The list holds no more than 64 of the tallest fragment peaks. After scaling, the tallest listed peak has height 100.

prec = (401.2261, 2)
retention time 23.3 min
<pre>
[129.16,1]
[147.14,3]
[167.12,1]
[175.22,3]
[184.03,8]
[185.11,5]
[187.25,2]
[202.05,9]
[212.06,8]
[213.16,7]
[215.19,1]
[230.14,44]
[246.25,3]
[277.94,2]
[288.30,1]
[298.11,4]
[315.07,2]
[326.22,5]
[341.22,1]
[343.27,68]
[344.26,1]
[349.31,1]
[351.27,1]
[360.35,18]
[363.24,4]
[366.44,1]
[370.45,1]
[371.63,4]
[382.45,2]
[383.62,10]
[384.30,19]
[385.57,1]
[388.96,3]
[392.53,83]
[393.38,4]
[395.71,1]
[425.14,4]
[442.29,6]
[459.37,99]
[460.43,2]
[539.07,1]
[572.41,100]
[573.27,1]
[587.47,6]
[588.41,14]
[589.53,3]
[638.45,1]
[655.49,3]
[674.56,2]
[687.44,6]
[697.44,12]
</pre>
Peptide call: NDIVNVK, very strong
Modifications: none
Molecular formula: C34H60N10O12
Error: -2.0 ppm
Bond coverage: 6 of 6
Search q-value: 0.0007
Residues whose order the peaks leave open: none
Peak assignments:
572.41 → y5
459.37 → y4
392.53 → prec-H2O++
343.27 → b3
230.14 → b2
360.35 → y3
202.05 → a2
212.06 → b2-H2O
687.44 → y6
326.22 → b3-NH3
655.49 → b6
246.25 → y2
147.14 → y1
460.43 → y4 iso1
573.27 → y5 iso1

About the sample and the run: Sample source (organism): Bacteroides thetaiotaomicron. Cells harvested in mid-exponential phase; soluble proteome by sonication, then SDS-PAGE with 10 gel slices and trypsin digestion; nano-UPLC C18 reversed-phase on LTQ-Orbitrap. Sample conditions: strain: 3731. Proteolysis: trypsin. These are CID spectra acquired on LTQ Orbitrap Classic. Fragment masses are of low resolution, good to about 0.5 m/z.